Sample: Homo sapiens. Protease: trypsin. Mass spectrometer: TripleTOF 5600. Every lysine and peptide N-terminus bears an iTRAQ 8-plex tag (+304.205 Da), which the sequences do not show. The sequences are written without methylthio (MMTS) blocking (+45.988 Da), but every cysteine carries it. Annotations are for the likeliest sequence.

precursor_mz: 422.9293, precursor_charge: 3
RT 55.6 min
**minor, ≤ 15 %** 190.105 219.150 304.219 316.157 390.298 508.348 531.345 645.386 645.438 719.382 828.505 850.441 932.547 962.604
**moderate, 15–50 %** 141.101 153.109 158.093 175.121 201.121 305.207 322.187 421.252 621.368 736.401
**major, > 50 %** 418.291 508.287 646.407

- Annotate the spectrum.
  [(175.121, "y1 +R"), (322.187, "y2 +F"), (421.252, "y3 +V"), (508.287, "y4 +S"), (621.368, "y5 +L"), (736.401, "y6 +D"), (418.291, "b1 +L"), (646.407, "b3 +LD"), (158.093, "y1-NH3"), (719.382, "y6-NH3"), (828.505, "b5-H2O"), (390.298, "a1"), (201.121, "LS internal")]

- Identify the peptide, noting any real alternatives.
  LLDLSVFR
Estimated confidence: 0.99